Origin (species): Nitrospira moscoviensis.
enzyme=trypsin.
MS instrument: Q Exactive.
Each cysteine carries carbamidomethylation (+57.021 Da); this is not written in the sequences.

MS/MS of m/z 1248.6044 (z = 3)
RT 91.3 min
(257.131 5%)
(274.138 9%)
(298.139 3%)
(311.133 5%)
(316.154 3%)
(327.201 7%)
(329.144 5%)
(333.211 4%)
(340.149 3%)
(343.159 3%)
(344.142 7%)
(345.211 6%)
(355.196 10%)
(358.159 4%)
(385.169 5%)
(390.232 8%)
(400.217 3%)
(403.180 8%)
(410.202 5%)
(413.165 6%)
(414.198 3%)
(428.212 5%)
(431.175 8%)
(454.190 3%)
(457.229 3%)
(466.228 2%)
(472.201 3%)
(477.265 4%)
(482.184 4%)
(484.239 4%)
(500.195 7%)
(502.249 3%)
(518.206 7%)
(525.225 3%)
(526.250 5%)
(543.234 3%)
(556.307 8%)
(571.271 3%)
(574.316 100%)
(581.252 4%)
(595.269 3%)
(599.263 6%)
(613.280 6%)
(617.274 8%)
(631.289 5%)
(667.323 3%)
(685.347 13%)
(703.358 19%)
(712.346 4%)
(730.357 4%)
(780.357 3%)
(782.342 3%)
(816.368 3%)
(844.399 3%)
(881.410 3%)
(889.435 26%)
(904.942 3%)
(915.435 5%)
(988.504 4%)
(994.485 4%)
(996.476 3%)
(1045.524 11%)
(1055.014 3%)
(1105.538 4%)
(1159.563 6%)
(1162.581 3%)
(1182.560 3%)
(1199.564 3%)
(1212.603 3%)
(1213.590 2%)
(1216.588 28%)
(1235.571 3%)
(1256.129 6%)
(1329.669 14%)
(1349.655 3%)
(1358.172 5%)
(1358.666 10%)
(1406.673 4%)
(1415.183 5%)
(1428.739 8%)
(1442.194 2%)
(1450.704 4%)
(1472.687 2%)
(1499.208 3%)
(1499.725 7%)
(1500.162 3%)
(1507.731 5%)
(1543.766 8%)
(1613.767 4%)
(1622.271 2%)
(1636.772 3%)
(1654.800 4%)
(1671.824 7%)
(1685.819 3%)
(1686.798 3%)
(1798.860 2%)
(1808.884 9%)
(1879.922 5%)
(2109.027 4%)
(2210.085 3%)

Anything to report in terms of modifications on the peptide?
No, none.

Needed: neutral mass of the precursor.
M = (m/z − 1.00728) × 3 = 3742.791 Da.

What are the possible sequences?
VSSVEDLNANGFSTLTTQAHQDVIGNGVWEPSGSVK, almost certain, 98%

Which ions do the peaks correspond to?
b3 at 274.138; int PSGS at 329.144; y3 at 333.211; int EDL-H2O at 340.149; int DLN at 343.159; int VED at 344.142; b4-H2O at 355.196; int EDL at 358.159; y4 at 390.232; int SSVE at 403.180; int DLNA at 414.198; int PSGSV at 428.212; int SVED at 431.175; int VEDL at 457.229; int EDLN at 472.201; y5 at 477.265; b5-H2O at 484.239; b5 at 502.249; y6-H2O at 556.307; y6 at 574.316; b6-H2O at 599.263; b6 at 617.274; y7-H2O at 685.347; y7 at 703.358; b7-H2O at 712.346; b7 at 730.357; b8 at 844.399; y8 at 889.435; y17^2 at 904.942; b9 at 915.435; y9 at 988.504; y10 at 1045.524; y20^2 at 1055.014; y21^2 at 1105.538; y11 at 1159.563; y12-NH3 at 1199.564; y23^2 at 1212.603; y12 at 1216.588; y24^2 at 1256.129; y13 at 1329.669; y26-NH3^2 at 1349.655; y26^2 at 1358.172; y26^2 iso1 at 1358.666; y27-NH3^2 at 1406.673; y27^2 at 1415.183; y14 at 1428.739; y28-NH3^2 at 1442.194; y28^2 at 1450.704; y29-NH3^2 at 1499.208; y29^2 at 1507.731; y15 at 1543.766; y16-NH3 at 1654.800; y16 at 1671.824; y17 at 1808.884; y18 at 1879.922; y20 at 2109.027; y21 at 2210.085

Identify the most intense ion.
m/z 574.316 is labelled y6, which refers to the last 6 residues (PSGSVK), charge 1+.

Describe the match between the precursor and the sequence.
The computed m/z is 1248.6098; the error is therefore -4.3 ppm.